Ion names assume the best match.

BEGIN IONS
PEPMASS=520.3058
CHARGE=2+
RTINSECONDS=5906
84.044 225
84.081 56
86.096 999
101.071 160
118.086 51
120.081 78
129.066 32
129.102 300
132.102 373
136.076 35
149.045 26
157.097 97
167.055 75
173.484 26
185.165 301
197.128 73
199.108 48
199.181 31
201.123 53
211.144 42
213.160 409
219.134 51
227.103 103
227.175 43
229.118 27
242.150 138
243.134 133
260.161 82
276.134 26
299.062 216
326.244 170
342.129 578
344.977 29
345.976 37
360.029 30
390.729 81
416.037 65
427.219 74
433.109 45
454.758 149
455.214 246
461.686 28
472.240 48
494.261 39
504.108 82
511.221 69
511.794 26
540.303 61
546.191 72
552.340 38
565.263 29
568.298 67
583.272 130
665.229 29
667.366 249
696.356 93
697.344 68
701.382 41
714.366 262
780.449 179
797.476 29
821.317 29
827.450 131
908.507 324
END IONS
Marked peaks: 132.10 [y1], 260.16 [y2], 714.37 [y6], 827.45 [y7], 213.16 [b2], 326.24 [b3], 552.34 [b5], 667.37 [b6], 780.45 [b7], 908.51 [b8], 242.15 [y2-18], 243.13 [y2-17], 696.36 [y6-18], 697.34 [y6-17], 185.17 [a2], 511.79 [prec-17^2], 199.11 [int PE-28], 201.12 [int DL-28], 211.14 [int LP], 227.10 [int PE], 229.12 [int DL], 342.13 [int PED], 455.21 [int LPED], 583.27 [int PEDLQ], 84.04 [imm E-18], 86.10 [imm L/I], 101.07 [imm Q]
Best match: IVLPEDLQL
Est. probability: 99%
Modified residues: none
Formula: C48H82N10O15
Calculated monoisotopic mass: 1038.5961 Da
Precursor error: +0.9 ppm
Bonds covered: 6 of 8
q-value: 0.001
Source protein: E3 ubiquitin-protein ligase FANCL (FANCL, Q9NW38)
Protein positions: 40-48
Neutral mass: 1038.597 Da

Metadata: The specimen is from Homo sapiens. Conditions of this sample: run type: fraction series; strain: SK-N-MC expressing HLA-A*02:01; material: cells; health: Ewing sarcoma; treatment: interferon gamma; dose: 100 IU/mL; time: 24 h; extract: HLA class I peptides (bb7.2 immunoprecipitation); fraction: 10. The peptides went into the measurement without being digested by a protease. Mass spectrometer Orbitrap Fusion, fragmentation HCD.